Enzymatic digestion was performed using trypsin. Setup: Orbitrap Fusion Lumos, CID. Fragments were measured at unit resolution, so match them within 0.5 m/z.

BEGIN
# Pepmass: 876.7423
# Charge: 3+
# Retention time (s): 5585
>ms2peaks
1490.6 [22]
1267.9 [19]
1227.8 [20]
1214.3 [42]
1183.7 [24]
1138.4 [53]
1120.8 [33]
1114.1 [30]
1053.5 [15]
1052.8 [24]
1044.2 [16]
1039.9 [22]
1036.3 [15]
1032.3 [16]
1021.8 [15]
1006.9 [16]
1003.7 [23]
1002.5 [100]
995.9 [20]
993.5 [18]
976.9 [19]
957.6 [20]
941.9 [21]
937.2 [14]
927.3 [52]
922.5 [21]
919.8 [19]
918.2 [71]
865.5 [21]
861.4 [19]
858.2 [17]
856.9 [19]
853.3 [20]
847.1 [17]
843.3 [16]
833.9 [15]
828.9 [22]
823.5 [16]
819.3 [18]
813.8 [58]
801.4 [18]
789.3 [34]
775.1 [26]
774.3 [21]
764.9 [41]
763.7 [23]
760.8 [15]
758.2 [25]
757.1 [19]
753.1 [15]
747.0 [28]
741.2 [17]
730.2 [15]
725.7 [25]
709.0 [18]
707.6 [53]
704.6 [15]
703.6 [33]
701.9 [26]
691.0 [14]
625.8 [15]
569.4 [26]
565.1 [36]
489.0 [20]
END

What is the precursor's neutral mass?
The neutral mass is 2627.205 Da, from (m/z − 1.00728) × 3.

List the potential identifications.
[Gln->pyro-Glu]-QLIDANHLNPDFEGYESHYNLR (prob. 99%)

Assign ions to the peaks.
b9 at 1002.5; y7 at 918.2; y13²⁺ at 813.8; y11²⁺ at 707.6; y9 at 1138.4; y15²⁺ at 927.3; b11 at 1214.3; y4 at 565.1; y6 at 789.3; b19²⁺ at 1114.1; b7 at 775.1; y17²⁺ at 1052.8; b13 at 1490.6; b14²⁺ at 774.3; b21²⁺ at 1227.8; y16²⁺ at 995.9; b18²⁺ at 1032.3

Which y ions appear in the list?
y4, y6, y7, y9, y11, y13, y15, y16 and y17.